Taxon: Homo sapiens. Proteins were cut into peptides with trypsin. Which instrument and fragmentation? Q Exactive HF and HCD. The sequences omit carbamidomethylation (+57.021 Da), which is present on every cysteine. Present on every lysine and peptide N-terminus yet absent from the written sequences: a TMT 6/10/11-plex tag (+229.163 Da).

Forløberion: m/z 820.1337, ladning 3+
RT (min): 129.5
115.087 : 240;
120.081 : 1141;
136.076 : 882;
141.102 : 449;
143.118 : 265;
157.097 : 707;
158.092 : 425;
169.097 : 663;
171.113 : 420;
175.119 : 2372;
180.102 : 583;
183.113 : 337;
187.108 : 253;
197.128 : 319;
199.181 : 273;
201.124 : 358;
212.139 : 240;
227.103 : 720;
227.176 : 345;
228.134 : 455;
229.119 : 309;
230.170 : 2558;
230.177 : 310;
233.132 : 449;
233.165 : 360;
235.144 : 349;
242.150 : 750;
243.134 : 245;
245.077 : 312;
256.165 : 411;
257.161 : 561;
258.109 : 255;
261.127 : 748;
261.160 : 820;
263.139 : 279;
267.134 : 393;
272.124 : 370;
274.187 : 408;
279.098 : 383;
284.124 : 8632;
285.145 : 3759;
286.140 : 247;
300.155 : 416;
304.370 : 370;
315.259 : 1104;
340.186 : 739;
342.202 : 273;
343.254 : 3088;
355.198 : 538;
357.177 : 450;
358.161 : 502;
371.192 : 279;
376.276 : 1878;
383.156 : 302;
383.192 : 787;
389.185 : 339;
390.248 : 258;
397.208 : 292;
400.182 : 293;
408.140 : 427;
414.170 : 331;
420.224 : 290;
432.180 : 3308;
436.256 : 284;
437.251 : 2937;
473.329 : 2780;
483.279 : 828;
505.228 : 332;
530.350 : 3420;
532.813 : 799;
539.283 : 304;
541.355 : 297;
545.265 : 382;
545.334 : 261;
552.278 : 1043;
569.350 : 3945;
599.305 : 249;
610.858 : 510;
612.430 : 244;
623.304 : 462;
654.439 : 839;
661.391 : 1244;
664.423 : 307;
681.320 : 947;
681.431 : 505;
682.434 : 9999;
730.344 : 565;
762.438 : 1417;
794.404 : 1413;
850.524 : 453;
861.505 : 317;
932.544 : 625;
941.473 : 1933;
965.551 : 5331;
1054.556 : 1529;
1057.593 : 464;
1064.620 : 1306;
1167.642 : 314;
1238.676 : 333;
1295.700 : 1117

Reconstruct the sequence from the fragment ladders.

In neutral form, the 3+ precursor at m/z 820.1337 has a mass of 2457.379 Da.

y series from the C-terminal end, starting value H2O + H+ (19.018):
y1 175.119: +156.101 = R
y2 274.187: +99.068 = V
y3 437.251: +163.064 = Y
y4 552.278: +115.027 = D
y5 681.320: +129.042 = E
y6 794.404: +113.084 = L/I
y7 941.473: +147.069 = F
y8 1054.556: +113.083 = L/I
y9 1167.642: +113.086 = L/I
y10 1238.676: +71.034 = A
y11 1295.700: +57.024 = G
From the final y ion to the full peptide (MH+): 1162.69 = residues left unassigned

b ladder (N-terminus first), start = proton (1.007):
b1 343.254: +342.247 = L/I with the terminal +229.16
b3 569.350: +226.096 = a gap, perhaps E + P
b4 682.434: +113.084 = L/I
b6 850.524: +168.090 = a gap, perhaps A + P
b7 965.551: +115.027 = D
b8 1064.620: +99.069 = V

From b 1064.620, y 1295.700 and the neutral mass: 99.07 = V

What the steps support is L<gap 226.096>L<gap 168.090>DVVGALLFLEDYVR; they leave the rest open. Mass does not tell L from I, so L stands for either.

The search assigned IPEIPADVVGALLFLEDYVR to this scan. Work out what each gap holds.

226.096: PE, 226.095 by calculation
168.090: PA, 168.090 by calculation
The whole peptide comes to 2457.372 Da, against 2457.379 measured.

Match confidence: 99%
Annotation: 682.434 = b4, 284.124 = internal PAD, 965.551 = b7, 569.350 = b3, 343.254 = b1, 437.251 = y3, 230.170 = tag ion, 175.119 = y1, 941.473 = y7, 1054.556 = y8, 794.404 = y6, 1064.620 = b8, 120.081 = immonium F, 1295.700 = y11, 315.259 = a1, 552.278 = y4, 681.320 = y5, 136.076 = immonium Y, 654.439 = a4, 261.160 = internal LF, 383.192 = internal PADV, 242.150 = internal GAL, 340.186 = internal PEI, 227.103 = internal PE, 157.097 = internal VG, 169.097 = internal PA, 257.161 = y2-NH3, 358.161 = internal LED, 623.304 = internal PEIPAD, 228.134 = internal VGA, 850.524 = b6, 141.102 = internal PA-CO, 408.140 = internal EDY, 158.092 = y1-NH3, 256.165 = internal VVG, 274.187 = y2, 279.098 = internal DY, 233.165 = internal LF-CO, 235.144 = internal YV-CO, 227.176 = internal LL, 1238.676 = y10, 505.228 = internal FLED, 1167.642 = y9, 245.077 = internal ED, 664.423 = b4-H2O, 539.283 = internal PADVVG, 541.355 = a3, 397.208 = internal IPAD, 420.224 = y3-NH3, 263.139 = internal YV, 371.192 = internal DVVG, 199.181 = internal LL-CO, 286.140 = internal ADV, 243.134 = internal EI